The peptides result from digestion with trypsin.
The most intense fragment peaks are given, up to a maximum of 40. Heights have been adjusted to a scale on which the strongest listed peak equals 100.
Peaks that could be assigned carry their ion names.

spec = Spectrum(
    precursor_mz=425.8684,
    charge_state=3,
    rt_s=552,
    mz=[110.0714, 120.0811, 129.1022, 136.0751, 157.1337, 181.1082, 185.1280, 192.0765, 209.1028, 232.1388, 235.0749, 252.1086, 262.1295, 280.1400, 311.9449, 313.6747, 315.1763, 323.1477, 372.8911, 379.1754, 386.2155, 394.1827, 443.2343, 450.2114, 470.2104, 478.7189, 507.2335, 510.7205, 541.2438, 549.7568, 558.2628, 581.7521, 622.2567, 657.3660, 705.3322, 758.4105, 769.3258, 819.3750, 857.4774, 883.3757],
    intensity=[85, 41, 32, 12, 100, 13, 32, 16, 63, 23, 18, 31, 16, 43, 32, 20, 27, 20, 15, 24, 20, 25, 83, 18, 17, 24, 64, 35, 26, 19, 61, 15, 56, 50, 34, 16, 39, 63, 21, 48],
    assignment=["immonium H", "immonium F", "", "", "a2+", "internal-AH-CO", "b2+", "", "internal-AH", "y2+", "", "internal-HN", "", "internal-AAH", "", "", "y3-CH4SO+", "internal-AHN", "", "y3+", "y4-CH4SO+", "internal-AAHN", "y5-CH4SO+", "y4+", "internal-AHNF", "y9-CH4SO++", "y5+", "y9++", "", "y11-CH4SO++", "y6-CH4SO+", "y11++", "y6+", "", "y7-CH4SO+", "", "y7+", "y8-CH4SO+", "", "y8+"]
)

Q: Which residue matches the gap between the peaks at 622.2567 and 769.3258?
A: The gap is 147.0691, which matches phenylalanine (F), residue mass 147.0684.

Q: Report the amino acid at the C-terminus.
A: It is arginine (R).

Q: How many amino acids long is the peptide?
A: It contains 12 residues.

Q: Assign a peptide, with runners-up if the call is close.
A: {"LAAHNFN[Deamidated]GAM[Oxidation]GR": 0.99}

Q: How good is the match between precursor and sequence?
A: Expected m/z 425.8681; deviation +0.6 ppm.

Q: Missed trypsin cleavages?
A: Count: 0.